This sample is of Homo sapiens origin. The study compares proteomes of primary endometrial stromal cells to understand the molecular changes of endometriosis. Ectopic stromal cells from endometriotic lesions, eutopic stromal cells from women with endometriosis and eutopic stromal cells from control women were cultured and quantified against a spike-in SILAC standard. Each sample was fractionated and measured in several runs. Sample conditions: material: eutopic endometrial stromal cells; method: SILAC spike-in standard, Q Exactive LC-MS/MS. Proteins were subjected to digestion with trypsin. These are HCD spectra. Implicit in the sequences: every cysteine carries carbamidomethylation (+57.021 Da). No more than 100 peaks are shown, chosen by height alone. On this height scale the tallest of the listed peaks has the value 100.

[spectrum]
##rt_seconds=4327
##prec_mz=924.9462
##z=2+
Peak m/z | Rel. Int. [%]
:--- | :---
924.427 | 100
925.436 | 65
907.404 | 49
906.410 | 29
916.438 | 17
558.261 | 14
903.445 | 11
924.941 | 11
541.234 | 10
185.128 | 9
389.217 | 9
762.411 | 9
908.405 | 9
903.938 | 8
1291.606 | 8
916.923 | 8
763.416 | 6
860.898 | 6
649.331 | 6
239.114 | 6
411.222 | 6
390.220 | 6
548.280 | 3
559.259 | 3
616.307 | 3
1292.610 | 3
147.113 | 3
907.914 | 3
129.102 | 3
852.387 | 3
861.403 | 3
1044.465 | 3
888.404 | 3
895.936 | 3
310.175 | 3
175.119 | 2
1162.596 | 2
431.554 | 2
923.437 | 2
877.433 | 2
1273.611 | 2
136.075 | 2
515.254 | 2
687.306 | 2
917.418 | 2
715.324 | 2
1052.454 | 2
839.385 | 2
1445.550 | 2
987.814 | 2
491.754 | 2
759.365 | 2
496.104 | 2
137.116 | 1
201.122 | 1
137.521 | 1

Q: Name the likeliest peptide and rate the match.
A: [Carbamyl]-SVGRDEREDITHTYK (99%)

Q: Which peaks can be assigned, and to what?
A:
m/z 129.102: y1-H2O+
m/z 136.075: immonium Y
m/z 147.113: y1+
m/z 310.175: y2+
m/z 411.222: y3+
m/z 541.234: b5-NH3+
m/z 548.280: y4+
m/z 558.261: b5+
m/z 559.259: b5+ 13C
m/z 649.331: y5+
m/z 687.306: b6+
m/z 762.411: y6+
m/z 763.416: y6+ 13C
m/z 877.433: y7+
m/z 916.438: precursor-NH3++
m/z 924.941: precursor++
m/z 1162.596: y9+
m/z 1273.611: y10-H2O+
m/z 1291.606: y10+
m/z 1292.610: y10+ 13C

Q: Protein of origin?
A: Protein-glutamine gamma-glutamyltransferase 2 (TGM2, P21980), residues 430 to 444.

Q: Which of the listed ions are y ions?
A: y1, y2, y3, y4, y5, y6, y7, y9 and y10.